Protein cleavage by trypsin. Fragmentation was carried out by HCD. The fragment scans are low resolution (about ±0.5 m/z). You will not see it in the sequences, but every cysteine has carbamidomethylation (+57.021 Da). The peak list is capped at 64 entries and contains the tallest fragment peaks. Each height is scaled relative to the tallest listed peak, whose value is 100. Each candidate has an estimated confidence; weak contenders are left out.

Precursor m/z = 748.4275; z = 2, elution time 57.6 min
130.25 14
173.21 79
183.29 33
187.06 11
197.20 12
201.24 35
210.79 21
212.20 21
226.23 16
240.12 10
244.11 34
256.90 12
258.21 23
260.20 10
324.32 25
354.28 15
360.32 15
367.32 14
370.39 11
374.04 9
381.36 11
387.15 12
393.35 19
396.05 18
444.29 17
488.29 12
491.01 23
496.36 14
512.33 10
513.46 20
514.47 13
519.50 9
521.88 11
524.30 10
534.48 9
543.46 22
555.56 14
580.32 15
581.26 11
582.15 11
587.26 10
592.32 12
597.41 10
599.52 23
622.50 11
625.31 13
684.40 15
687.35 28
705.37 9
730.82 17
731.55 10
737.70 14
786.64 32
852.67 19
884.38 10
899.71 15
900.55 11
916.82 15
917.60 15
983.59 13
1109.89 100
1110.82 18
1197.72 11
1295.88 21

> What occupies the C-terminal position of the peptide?
K, lysine.

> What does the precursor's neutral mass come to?
That works out to 1494.840 Da: (m/z − 1.00728) × 2.

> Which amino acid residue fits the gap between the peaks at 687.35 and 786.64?
The step is 99.29; valine (V) has residue mass 99.07 and matches it.

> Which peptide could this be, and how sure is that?
TVGEPIIVAQNVQK
Assignment confidence: very high

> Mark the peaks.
[(130.25, "y(1)-NH3"), (173.21, "a(2)"), (183.29, "b(2)-H2O"), (201.24, "b(2)"), (240.12, "b(3)-H2O"), (258.21, "b(3)"), (387.15, "b(4)"), (488.29, "y(4)"), (555.56, "y(10)++"), (597.41, "b(6)"), (599.52, "y(5)-NH3"), (687.35, "y(6)"), (786.64, "y(7)"), (899.71, "y(8)"), (900.55, "y(8) isotope"), (1109.89, "y(10)"), (1110.82, "y(10) isotope"), (1295.88, "y(12)")]

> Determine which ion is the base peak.
m/z 1109.89 is due to y(10), that is, the last 10 residues (PIIVAQNVQK), charge 1+.